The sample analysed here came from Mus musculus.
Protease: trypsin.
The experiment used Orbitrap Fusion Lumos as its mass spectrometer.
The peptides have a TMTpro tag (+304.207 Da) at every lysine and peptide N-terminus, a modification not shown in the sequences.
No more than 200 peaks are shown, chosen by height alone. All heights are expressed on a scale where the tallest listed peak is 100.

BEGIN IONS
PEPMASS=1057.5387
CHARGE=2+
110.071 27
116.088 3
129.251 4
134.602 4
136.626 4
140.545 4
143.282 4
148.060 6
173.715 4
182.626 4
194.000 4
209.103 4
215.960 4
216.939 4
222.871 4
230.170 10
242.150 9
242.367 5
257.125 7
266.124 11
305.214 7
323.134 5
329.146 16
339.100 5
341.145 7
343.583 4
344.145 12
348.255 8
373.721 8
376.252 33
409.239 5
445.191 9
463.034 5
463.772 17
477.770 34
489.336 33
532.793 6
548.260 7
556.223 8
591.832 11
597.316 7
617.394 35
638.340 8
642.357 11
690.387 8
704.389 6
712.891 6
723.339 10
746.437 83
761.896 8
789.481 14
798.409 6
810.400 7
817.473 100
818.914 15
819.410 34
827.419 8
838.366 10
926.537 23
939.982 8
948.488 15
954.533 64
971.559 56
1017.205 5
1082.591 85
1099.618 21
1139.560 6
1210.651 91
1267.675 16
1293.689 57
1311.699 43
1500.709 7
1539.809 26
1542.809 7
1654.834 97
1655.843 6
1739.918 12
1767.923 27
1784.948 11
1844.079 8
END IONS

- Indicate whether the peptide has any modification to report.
  Nope.

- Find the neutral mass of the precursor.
  That works out to 2113.063 Da: (m/z − 1.00728) × 2.

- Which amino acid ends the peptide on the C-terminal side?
  Glutamate, i.e. E.

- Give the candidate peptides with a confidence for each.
  ALQEAHQQTLDDLQAE, probability 99%

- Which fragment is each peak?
  148.06 (y1), 376.25 (b1), 489.34 (b2), 617.39 (b3), 746.44 (b4), 817.47 (b5), 954.53 (b6), 1082.59 (b7), 1210.65 (b8), 1311.70 (b9), 712.89 (b10(2+)), 1539.81 (b11), 1654.83 (b12), 1767.92 (b13), 948.49 (b14(2+)), 329.15 (y3-H2O), 597.32 (b8-NH3(2+)), 1293.69 (b9-H2O), 761.90 (b11-NH3(2+)), 818.91 (b12-H2O(2+)), 819.41 (b12-NH3(2+)), 939.98 (b14-NH3(2+)), 348.26 (a1), 789.48 (a5), 926.54 (a6), 1739.92 (a13), 209.10 (internal-AH), 242.15 (internal-LQ), 257.13 (internal-QQ), 266.12 (internal-HQ), 344.15 (internal-LDD), 445.19 (internal-TLDD), 110.07 (imm. H), 305.21 (intact tag), 1655.84 (b12 iso1)

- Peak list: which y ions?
  y1.